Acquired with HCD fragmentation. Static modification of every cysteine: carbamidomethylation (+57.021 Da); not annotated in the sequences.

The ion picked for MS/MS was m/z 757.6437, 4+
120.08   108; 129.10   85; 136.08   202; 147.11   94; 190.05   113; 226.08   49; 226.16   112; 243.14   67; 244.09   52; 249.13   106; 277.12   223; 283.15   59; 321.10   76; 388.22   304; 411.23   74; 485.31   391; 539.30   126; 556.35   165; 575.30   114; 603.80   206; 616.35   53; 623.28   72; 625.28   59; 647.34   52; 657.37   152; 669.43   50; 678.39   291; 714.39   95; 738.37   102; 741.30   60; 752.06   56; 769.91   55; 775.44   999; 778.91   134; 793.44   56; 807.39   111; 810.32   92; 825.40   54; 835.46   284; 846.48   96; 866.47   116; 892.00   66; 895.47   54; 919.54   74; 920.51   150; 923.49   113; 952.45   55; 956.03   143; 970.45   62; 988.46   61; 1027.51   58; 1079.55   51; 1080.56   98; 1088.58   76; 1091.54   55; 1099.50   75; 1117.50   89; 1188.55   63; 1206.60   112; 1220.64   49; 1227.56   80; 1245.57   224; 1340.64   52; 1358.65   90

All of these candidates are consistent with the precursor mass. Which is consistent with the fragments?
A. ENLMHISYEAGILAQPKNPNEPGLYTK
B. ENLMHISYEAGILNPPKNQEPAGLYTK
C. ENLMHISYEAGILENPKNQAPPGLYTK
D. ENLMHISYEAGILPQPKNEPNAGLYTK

Option C.

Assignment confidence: 99%
Peaks accounted for:
129.10: y1-H2O
136.08: imm. Y
147.11: y1
226.08: b2-H2O
226.16: PK internal
243.14: LE internal
244.09: b2
388.22: y7++
411.23: y3
539.30: PKNQA internal
623.28: b11++
625.28: b5
657.37: y12++
678.39: y6
714.39: y13++
738.37: b6
769.91: y14-H2O++
775.44: y7
778.91: y14++
807.39: b7-H2O
825.40: b7
835.46: y15++
846.48: y8
892.00: y16++
920.51: y17++
956.03: y18++
970.45: b8-H2O
988.46: b8
1027.51: b18++
1088.58: y10
1091.54: b19++
1099.50: b9-H2O
1117.50: b9
1188.55: b10
1227.56: b11-H2O
1245.57: b11
1340.64: b12-H2O
1358.65: b12